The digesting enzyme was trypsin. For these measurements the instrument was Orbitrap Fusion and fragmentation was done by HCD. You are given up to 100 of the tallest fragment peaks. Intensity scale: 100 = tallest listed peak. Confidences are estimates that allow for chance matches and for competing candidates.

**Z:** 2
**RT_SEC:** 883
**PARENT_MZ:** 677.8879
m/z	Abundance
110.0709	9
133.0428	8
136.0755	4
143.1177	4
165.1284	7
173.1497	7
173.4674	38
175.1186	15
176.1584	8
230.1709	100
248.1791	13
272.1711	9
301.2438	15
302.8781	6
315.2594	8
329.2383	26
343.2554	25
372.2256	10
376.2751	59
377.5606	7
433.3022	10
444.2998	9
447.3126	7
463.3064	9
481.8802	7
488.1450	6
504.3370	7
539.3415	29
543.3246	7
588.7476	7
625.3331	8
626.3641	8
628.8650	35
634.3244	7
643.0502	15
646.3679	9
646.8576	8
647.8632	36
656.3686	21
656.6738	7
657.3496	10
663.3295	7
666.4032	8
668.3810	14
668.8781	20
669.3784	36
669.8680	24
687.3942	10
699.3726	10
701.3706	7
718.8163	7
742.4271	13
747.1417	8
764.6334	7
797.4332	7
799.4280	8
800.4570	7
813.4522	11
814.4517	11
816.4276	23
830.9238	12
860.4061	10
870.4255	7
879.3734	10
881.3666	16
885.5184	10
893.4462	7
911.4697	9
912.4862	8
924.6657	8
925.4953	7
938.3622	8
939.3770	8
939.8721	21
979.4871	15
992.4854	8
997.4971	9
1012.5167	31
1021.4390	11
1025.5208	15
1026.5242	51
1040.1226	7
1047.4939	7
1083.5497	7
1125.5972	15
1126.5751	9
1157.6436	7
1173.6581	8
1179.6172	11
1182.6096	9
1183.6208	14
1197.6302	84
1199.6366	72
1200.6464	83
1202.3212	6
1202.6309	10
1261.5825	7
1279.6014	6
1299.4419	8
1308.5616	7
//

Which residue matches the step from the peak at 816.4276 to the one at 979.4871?
The spacing comes out at 163.0595. That corresponds to tyrosine (Y), residue mass 163.0633.

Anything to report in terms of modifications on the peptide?
Yes, this peptide has a TMT 6/10/11-plex tag on the N-terminus and a TMT 6/10/11-plex tag on K7.

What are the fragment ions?
y1 +K[TMT6plex]: 376.2751
y2 +Y: 539.3415
y3 +E: 668.3810
y4 +E: 797.4332
y5 +N: 911.4697
y6 +T: 1012.5167
b1 +[TMT6plex]-L: 343.2554
b2 +T: 444.2998
b4 +NE: 687.3942
b5 +E: 816.4276
b6 +Y: 979.4871
y5-H2O: 893.4462
a1: 315.2594
precursor-H2O++: 668.8781
precursor-NH3++: 669.3784
imm. Y: 136.0755
whole tag: 230.1709

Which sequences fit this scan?
* [TMT6plex]-LTNEEYK[TMT6plex]	high, 99%

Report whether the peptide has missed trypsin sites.
No, none.

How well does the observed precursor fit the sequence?
That is an error of +4.9 ppm, since the calculated m/z is 677.8846.

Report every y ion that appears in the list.
y1, y2, y3, y4, y5 and y6.

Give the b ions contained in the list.
b1, b2, b4, b5 and b6.